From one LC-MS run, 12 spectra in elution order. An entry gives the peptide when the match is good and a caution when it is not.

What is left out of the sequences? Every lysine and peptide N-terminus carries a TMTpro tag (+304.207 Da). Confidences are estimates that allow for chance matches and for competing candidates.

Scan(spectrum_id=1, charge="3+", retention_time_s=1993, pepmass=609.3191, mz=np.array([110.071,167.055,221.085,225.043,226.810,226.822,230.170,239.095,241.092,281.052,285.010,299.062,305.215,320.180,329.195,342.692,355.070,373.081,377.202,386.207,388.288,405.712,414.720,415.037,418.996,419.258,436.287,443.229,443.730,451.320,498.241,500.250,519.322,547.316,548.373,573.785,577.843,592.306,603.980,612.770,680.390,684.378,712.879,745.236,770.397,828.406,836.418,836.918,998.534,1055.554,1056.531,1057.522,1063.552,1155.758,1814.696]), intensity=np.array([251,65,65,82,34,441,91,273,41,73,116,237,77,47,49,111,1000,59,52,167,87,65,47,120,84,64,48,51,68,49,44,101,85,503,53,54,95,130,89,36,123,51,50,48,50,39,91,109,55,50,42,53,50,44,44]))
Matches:
- GGQHSGGNFKND (prob. 99%)
Monoisotopic mass: 1824.9364 Da
Backbone bonds with an ion: 8 of 11
Cleavage: one end was not made by the enzyme
Order taken from the database: G1-G2, K10-D12
Assignments: 110.07 -> H immonium, 305.22 -> tag ion, 342.69 -> b4^2, 377.20 -> b5-18^2, 386.21 -> b5^2, 405.71 -> b6-18^2, 414.72 -> b6^2, 419.26 -> b2, 443.23 -> b7^2, 500.25 -> b8^2, 519.32 -> a3, 547.32 -> b3, 573.79 -> b9^2, 680.39 -> y3, 684.38 -> b4, 1055.55 -> y7

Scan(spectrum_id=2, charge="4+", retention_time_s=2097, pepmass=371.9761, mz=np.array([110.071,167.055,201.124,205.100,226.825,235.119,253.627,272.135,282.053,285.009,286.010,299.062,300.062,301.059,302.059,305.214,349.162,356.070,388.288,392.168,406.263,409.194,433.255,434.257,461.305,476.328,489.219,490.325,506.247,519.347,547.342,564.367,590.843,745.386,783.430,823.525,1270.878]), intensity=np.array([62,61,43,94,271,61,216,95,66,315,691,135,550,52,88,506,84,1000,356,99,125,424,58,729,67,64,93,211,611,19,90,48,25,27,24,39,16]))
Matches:
- ELKPHD[Dehydrated]R (prob. 85%)
Monoisotopic mass: 1483.8756 Da
Backbone bonds with an ion: 5 of 6
Order taken from the database: D6-R7
Assignments: 110.07 -> H immonium, 205.10 -> y3^2, 253.63 -> y4^2, 272.14 -> y2, 305.21 -> tag ion, 392.17 -> y3-17, 406.26 -> a1, 409.19 -> y3, 434.26 -> b1, 489.22 -> y4-17, 490.33 -> b3^2, 506.25 -> y4, 519.35 -> a2, 547.34 -> b2

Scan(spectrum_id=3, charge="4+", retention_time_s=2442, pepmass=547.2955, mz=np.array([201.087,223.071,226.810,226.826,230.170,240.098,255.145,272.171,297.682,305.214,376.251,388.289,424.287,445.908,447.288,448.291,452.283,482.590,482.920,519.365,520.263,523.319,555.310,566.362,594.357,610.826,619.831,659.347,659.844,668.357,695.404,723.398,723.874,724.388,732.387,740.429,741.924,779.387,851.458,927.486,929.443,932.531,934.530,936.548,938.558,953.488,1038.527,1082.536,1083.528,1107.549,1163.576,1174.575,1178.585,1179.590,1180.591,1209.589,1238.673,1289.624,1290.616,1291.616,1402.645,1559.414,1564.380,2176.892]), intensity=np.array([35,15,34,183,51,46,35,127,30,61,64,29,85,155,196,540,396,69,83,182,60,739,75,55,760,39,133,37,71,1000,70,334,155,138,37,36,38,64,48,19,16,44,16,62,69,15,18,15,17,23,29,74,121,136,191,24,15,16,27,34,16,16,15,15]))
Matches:
- FAAEQPENGKN[Ammonia-loss]HPR (prob. 40%)
- FAAEQPEN[Ammonia-loss]GKNHPR (prob. 35%)
The peaks do not settle the modification site.
Assignments (top candidate): 201.09 -> int(AE), 255.15 -> y2-17, 272.17 -> y2, 305.21 -> tag ion, 424.29 -> a1, 445.91 -> y9^3, 452.28 -> b1, 523.32 -> b2, 555.31 -> y7^2, 566.36 -> a3, 594.36 -> b3, 610.83 -> y8-18^2, 619.83 -> y8^2, 659.35 -> y9-18^2, 659.84 -> y9-17^2, 668.36 -> y9^2, 695.40 -> a4, 723.40 -> b4, 723.87 -> y10-17^2, 732.39 -> y10^2, 851.46 -> b5, 927.49 -> int(PENGKN[Ammonia-loss]), 1174.58 -> b8-17

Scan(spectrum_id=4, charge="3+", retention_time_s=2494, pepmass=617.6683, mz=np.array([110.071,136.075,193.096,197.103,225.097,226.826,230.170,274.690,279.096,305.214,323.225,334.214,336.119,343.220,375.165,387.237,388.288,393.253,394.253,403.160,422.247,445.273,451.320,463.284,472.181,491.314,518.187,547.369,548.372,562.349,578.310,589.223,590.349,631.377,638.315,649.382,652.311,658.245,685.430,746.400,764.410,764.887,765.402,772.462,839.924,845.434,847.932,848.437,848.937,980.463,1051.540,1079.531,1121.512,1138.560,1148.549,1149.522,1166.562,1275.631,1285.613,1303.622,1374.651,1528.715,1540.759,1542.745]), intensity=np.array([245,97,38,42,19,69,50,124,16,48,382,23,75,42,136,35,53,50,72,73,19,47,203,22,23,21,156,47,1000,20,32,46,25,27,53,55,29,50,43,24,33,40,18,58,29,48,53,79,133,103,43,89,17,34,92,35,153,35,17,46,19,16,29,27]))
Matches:
- Q[Ammonia-loss]AGYDASVSHPK (prob. 35%)
Assignments: 110.07 -> H immonium, 136.08 -> Y immonium, 197.10 -> int(SH-28), 225.10 -> int(SH), 274.69 -> y2^2, 279.10 -> int(YD), 305.21 -> tag ion, 336.12 -> int(GYD), 343.22 -> y3^2, 451.32 -> y1, 548.37 -> y2, 652.31 -> b10^2, 685.43 -> y3, 772.46 -> y4, 980.46 -> b7, 1051.54 -> a8, 1079.53 -> b8, 1148.55 -> b9-18, 1166.56 -> b9, 1275.63 -> a10, 1285.61 -> b10-18, 1303.62 -> b10

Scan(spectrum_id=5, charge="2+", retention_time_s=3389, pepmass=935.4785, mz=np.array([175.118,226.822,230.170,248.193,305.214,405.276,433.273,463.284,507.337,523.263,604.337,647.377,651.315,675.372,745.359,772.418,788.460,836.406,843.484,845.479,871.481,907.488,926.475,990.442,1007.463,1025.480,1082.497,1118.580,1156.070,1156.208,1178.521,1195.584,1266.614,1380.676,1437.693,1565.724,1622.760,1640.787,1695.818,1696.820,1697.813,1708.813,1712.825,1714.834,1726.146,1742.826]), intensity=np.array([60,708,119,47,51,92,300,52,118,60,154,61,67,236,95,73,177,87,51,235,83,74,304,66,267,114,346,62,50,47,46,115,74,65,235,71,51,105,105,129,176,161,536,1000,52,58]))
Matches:
- QGNALGW[Oxidation]ATAGGSGFR (prob. 75%)
Assignments: 175.12 -> y1, 305.21 -> tag ion, 405.28 -> a1, 433.27 -> b1, 523.26 -> y5, 604.34 -> b3, 647.38 -> a4, 651.32 -> y7, 675.37 -> b4, 788.46 -> b5, 845.48 -> b6, 926.48 -> precursor-18^2, 1007.46 -> y10-18, 1025.48 -> y10, 1082.50 -> y11, 1118.58 -> b8, 1195.58 -> y12, 1266.61 -> y13, 1380.68 -> y14, 1437.69 -> y15, 1695.82 -> b15, 1696.82 -> b15 13C, 1697.81 -> b15 13C2

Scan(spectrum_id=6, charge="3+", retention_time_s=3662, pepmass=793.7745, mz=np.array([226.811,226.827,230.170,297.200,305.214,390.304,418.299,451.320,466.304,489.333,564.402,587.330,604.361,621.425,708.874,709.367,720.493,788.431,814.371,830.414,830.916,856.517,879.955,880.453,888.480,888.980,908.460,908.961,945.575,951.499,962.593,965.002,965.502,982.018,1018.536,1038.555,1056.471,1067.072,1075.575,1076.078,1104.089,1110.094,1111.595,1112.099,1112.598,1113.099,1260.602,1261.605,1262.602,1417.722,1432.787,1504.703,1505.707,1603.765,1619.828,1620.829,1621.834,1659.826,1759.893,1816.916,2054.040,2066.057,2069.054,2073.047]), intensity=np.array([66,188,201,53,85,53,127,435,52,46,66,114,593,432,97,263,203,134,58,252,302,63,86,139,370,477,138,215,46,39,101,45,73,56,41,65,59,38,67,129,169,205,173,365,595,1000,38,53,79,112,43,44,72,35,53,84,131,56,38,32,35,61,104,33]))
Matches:
- LADLRGQN[Deamidated]EDQNVGIK (prob. 70%)
- LADLRGQ[Deamidated]NEDQNVGIK (prob. 30%)
The peaks do not settle the modification site.
Assignments (top candidate): 305.21 -> tag ion, 390.30 -> a1, 418.30 -> b1, 451.32 -> y1, 489.33 -> b2, 564.40 -> y2, 587.33 -> b8^2, 604.36 -> b3, 621.43 -> y3, 709.37 -> b10^2, 720.49 -> y4, 830.41 -> b12^2, 830.92 -> b12^2 13C, 856.52 -> b5-17, 879.96 -> b13^2, 880.45 -> b13^2 13C, 888.48 -> y13^2, 888.98 -> y13^2 13C, 908.46 -> b14^2, 908.96 -> b14^2 13C, 945.58 -> y6-17, 962.59 -> y6, 965.00 -> b15^2, 965.50 -> b15^2 13C, 1417.72 -> b10, 1659.83 -> b12

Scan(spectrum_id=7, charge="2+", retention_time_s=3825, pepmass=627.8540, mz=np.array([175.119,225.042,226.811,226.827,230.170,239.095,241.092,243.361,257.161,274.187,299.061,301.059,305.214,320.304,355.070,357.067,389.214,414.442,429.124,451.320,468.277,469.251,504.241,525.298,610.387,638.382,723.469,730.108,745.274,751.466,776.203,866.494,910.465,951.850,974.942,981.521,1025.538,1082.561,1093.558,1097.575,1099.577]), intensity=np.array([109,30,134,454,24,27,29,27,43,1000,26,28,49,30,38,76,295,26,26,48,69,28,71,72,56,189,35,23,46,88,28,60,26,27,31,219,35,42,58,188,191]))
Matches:
- YGLLN[Deamidated]DVR (prob. 99%)
Monoisotopic mass: 1253.6940 Da
Backbone bonds with an ion: 7 of 7
Order taken from the database: none
Assignments: 175.12 -> y1, 257.16 -> y2-17, 274.19 -> y2, 305.21 -> tag ion, 389.21 -> y3, 468.28 -> b1, 504.24 -> y4, 525.30 -> b2, 610.39 -> a3, 638.38 -> b3, 723.47 -> a4, 751.47 -> b4, 866.49 -> b5, 981.52 -> b6

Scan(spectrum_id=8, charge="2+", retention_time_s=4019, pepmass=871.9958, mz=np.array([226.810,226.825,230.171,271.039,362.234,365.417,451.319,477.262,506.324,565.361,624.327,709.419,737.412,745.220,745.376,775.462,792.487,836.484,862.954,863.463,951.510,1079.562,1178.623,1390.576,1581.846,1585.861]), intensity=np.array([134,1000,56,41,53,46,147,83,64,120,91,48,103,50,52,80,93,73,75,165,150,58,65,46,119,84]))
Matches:
- GDFIVN[Deamidated]QVNK (prob. 99%)
Monoisotopic mass: 1741.9860 Da
Backbone bonds with an ion: 9 of 9
From protein: Elongation factor G 2 (fusA2, Q6MP77)
Order taken from the database: none
Assignments: 362.23 -> b1, 451.32 -> y1, 477.26 -> b2, 565.36 -> y2, 624.33 -> b3, 709.42 -> a4, 737.41 -> b4, 775.46 -> y4-17, 792.49 -> y4, 836.48 -> b5, 951.51 -> b6, 1079.56 -> b7, 1178.62 -> b8

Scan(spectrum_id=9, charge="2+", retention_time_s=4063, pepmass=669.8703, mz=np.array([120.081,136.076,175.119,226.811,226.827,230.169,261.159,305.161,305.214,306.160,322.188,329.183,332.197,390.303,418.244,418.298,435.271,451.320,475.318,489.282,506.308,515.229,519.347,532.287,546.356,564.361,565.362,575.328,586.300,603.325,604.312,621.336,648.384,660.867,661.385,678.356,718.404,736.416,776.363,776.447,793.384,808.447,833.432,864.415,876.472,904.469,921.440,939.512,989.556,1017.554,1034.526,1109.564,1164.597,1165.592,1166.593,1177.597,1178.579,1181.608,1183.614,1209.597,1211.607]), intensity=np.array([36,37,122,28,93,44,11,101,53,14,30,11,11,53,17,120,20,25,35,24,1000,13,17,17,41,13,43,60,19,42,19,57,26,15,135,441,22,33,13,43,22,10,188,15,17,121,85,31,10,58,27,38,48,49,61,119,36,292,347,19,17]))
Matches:
- LGADGN[Deamidated]ALFR (prob. 99%)
Monoisotopic mass: 1337.7264 Da
Backbone bonds with an ion: 9 of 9
Order taken from the database: none
Assignments: 120.08 -> F immonium, 175.12 -> y1, 261.16 -> int(LF), 305.16 -> y2-17, 305.21 -> tag ion, 322.19 -> y2, 332.20 -> int(ALF), 390.30 -> a1, 418.24 -> y3-17, 418.30 -> b1, 435.27 -> y3, 475.32 -> b2, 489.28 -> y4-17, 506.31 -> y4, 546.36 -> b3, 604.31 -> y5-17, 621.34 -> y5, 660.87 -> precursor-18^2, 661.39 -> b4, 678.36 -> y6, 718.40 -> b5, 776.36 -> y7-17, 793.38 -> y7, 833.43 -> b6, 864.42 -> y8, 876.47 -> a7, 904.47 -> b7, 921.44 -> y9, 989.56 -> a8, 1017.55 -> b8

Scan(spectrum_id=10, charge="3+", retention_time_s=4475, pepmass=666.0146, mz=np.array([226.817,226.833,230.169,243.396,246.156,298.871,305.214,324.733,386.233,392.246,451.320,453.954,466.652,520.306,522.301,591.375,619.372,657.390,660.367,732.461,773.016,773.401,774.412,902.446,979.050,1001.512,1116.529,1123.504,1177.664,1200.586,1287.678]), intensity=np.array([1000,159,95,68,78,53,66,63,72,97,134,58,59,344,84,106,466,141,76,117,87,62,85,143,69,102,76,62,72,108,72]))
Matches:
- SQVIM[Oxidation]DVENHLYAR selected as M+1 (prob. 85%)
- SQVIM[Oxidation]DVENHIYAR selected as M+1 (prob. 10%)
The I/L forms fit the peaks equally well.
Monoisotopic mass: 1994.0216 Da
Backbone bonds with an ion: 10 of 13
Order taken from the database: N9-H10, L11-Y12, A13-R14
Assignments (top candidate): 246.16 -> y2, 305.21 -> tag ion, 392.25 -> b1, 520.31 -> b2, 522.30 -> y4, 591.38 -> a3, 619.37 -> b3, 732.46 -> b4, 773.40 -> y6, 902.45 -> y7, 1001.51 -> y8, 1116.53 -> y9

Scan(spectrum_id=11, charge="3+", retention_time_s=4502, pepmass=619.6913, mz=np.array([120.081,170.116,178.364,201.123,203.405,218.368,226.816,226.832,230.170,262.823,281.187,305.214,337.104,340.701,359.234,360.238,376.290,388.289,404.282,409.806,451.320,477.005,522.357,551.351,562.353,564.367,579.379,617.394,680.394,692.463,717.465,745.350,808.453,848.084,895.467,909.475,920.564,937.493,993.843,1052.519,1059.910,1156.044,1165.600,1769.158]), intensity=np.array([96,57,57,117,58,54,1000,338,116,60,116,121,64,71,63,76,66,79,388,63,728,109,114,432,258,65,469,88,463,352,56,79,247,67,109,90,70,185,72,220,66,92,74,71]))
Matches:
- VFEQEN[Deamidated]LLQK (prob. 99%)
Monoisotopic mass: 1856.0541 Da
Backbone bonds with an ion: 9 of 9
Order taken from the database: none
Assignments: 120.08 -> F immonium, 305.21 -> tag ion, 376.29 -> a1, 404.28 -> b1, 451.32 -> y1, 551.35 -> b2, 562.35 -> y2-17, 579.38 -> y2, 680.39 -> b3, 692.46 -> y3, 808.45 -> b4, 920.56 -> y5, 937.49 -> b5, 1052.52 -> b6, 1165.60 -> b7

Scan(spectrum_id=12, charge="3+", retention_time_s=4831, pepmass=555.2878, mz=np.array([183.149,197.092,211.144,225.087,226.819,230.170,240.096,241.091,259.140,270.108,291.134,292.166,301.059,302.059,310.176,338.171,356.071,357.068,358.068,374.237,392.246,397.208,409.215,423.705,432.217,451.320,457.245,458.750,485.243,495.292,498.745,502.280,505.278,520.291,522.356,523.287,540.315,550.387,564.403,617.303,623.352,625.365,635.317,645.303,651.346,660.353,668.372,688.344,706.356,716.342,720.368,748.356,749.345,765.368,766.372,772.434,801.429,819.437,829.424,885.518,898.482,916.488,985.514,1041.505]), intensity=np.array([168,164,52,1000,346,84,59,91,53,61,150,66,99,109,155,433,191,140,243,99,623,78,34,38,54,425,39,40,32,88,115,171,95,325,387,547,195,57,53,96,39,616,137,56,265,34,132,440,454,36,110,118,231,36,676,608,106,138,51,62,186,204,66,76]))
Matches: not identified

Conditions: Enzyme: trypsin. The instrument in this experiment was Orbitrap Fusion Lumos.